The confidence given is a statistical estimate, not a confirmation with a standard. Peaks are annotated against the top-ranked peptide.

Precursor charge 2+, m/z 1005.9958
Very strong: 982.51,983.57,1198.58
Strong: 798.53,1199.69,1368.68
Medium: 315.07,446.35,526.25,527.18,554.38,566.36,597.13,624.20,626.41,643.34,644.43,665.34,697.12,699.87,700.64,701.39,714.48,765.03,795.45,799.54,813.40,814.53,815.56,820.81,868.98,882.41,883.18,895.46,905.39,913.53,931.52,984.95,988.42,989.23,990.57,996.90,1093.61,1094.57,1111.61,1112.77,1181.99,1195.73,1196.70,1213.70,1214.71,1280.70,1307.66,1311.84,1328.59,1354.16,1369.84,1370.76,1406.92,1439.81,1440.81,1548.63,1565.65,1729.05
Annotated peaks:
446.35	y3 +YQK[Label:13C(6)15N(2)]
701.39	y6 +PSA
798.53	y7 +P
982.51	y9 +PS
1111.61	y10 +E
1198.58	y11 +S
1311.84	y12 +L
1368.68	y13 +G
1439.81	y14 +A
643.34	b7
813.40	b9 +GL
1213.70	b13
1565.65	b17
1093.61	y10-18
1094.57	y10-17
554.38	b6-18
626.41	b7-17
795.45	b9-18
882.41	b10-18
1548.63	b17-17
996.90	p-18^2
799.54	y7 isotope
814.53	b9 isotope
983.57	y9 isotope
1112.77	y10 isotope
1199.69	y11 isotope
1369.84	y13 isotope
1440.81	y14 isotope
Rank 1: VSAENAAGLSEPSPPSAYQK[Label:13C(6)15N(2)]
Confidence: near certain, 99%
Mods: a heavy SILAC label on K20; Monoisotopic mass: 2009.9785 Da; Matched intensity: 66%; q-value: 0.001; Stretches of unproven order: V1-A6, P12-S13, P15-A17, Y18-K20

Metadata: Material from Mus musculus was analysed. Recorded for this sample: strain: C2; material: myotubes; treatment: electrical pulse stimulation 4 h; time: differentiation day 4; extract: streptavidin pull-down of biotinylated proteins; mixed conditions: BirA* control, BirA*-FLNc d18-21 with biotin, BirA*-FLNc d18-21 without biotin. The digesting enzyme was trypsin. Tandem mass spectra were obtained on LTQ Orbitrap Elite. MS2 resolution: low (0.5 m/z tolerance).